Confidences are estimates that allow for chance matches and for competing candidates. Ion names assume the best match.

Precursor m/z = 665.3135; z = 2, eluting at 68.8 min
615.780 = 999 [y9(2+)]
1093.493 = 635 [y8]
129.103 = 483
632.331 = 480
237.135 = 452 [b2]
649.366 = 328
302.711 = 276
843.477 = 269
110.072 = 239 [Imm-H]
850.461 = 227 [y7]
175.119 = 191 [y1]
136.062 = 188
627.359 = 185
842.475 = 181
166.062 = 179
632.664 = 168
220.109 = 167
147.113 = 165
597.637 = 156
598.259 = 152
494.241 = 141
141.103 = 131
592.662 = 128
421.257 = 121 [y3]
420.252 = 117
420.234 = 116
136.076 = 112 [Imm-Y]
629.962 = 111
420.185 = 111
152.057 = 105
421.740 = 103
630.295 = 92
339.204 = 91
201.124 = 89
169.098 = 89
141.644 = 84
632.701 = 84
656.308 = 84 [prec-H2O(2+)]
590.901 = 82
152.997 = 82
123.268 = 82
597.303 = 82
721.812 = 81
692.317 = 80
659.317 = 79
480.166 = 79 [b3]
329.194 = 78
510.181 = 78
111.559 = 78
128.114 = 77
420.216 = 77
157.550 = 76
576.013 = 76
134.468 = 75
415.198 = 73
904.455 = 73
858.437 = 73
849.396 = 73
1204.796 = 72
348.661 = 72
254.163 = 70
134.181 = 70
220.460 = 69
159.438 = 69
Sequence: VHY(ph)GC(cam)VIFVR
Certainty: 0.99
Other contenders: none found
Modified residues: phosphorylation on Y3 and carbamidomethylation on C5
Formula: C58H89N16O16PS
Theoretical neutral mass: 1328.6101 Da
Error: +1.8 ppm
Share of listed intensity explained: 31%
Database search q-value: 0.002
Observed mass: 1328.612 Da
Stretches of unproven order: G4-I7, F8-V9

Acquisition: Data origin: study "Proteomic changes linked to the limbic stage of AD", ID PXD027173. The sample under study is from Homo sapiens. Experimental condition: material: brain tissue, perirhinal cortex; clinical group: Alzheimer's disease (Braak stage III-IV); extract: Fe(III)-IMAC phosphopeptide enrichment. For digestion, trypsin was used. Measured on Q Exactive HF (HCD).